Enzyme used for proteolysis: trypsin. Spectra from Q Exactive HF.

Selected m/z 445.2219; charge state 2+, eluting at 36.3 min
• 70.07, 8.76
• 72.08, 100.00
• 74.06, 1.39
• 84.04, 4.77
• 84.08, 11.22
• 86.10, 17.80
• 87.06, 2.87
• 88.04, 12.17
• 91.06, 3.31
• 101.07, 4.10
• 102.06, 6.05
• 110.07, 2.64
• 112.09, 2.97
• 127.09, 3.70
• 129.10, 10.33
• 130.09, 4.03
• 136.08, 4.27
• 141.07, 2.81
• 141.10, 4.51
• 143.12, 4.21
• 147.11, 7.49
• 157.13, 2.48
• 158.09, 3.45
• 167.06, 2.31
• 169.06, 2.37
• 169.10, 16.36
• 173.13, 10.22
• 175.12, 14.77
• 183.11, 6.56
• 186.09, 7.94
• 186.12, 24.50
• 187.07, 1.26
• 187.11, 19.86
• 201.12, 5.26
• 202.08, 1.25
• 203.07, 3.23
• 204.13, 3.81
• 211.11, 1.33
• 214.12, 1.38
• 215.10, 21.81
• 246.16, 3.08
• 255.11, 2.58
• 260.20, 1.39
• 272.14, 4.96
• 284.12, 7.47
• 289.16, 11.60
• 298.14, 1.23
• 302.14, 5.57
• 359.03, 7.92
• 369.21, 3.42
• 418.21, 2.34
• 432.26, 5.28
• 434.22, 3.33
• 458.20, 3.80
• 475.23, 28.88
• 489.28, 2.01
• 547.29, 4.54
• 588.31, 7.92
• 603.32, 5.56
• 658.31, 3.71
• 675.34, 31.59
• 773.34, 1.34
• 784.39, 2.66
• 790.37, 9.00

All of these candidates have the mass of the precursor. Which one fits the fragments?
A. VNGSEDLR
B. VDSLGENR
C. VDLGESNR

Candidate B.

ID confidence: almost certain, 99%
What each peak is: 175.12 is y1 | 289.16 is y2 | 418.21 is y3 | 475.23 is y4 | 588.31 is y5 | 675.34 is y6 | 790.37 is y7 | 215.10 is b2 | 302.14 is b3 | 158.09 is y1-NH3 | 272.14 is y2-NH3 | 458.20 is y4-NH3 | 658.31 is y6-NH3 | 773.34 is y7-NH3 | 284.12 is b3-H2O | 187.11 is a2 | 169.06 is int(GE-H2O) | 173.13 is int(SL-CO) | 183.11 is int(SL-H2O) | 187.07 is int(GE) | 201.12 is int(SL) | 203.07 is int(DS) | 72.08 is imm(V) | 84.04 is imm(E-H2O) | 86.10 is imm(L/I) | 87.06 is imm(N) | 88.04 is imm(D) | 102.06 is imm(E) | 112.09 is imm(R-NH3)